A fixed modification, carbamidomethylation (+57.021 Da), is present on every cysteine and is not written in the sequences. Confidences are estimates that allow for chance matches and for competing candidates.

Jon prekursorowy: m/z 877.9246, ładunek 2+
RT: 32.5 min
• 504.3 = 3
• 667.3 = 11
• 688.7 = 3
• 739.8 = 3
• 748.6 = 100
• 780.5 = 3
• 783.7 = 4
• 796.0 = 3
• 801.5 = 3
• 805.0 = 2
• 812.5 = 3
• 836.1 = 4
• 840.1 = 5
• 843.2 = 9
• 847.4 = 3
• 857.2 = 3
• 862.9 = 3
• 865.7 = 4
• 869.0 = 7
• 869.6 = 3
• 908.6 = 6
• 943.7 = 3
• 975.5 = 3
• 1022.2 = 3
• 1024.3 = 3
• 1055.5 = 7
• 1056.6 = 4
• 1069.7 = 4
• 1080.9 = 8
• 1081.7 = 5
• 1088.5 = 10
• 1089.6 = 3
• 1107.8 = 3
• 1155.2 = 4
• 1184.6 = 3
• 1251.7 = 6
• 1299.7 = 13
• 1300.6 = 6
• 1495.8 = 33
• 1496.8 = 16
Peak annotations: {"504.3": "y4", "667.3": "y5 +Y", "780.5": "y6 +I", "908.6": "y7 +Q", "1055.5": "y8 +F", "1184.6": "y9 +E", "1299.7": "y10 +D", "1495.8": "y12 +PV", "748.6": "y12^2+", "847.4": "b7", "975.5": "b8 +Q", "1088.5": "b9 +I", "1251.7": "b10 +Y", "869.0": "precursor-18^2+", "1056.6": "y8 M+1", "1089.6": "b9 M+1", "1300.6": "y10 M+1", "1496.8": "y12 M+1"}
Possible identities:
1. VCPVDEFQIYETVR 99%
Modifications: only the fixed ones
Elemental formula: C78H119N19O25S
Calculated monoisotopic mass: 1753.8345 Da
Mass error: +0.1 ppm
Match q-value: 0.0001
Taxon: Eubacterium limosum
Observed mass: 1753.835 Da
Residues the ladder does not order: V1-C2, P3-V4, E11-R14

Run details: Sampled organism(s): Eubacterium limosum. Sample conditions: strain: ATCC 8486; genome: CP019962.1; material: cells; treatment: gamma-butyrobetaine as growth substrate; dose: 50 mM; medium: defined anaerobic low salt medium. The digestion used trypsin. MS/MS acquired on Orbitrap Fusion. MS2 resolution: low (0.5 m/z tolerance).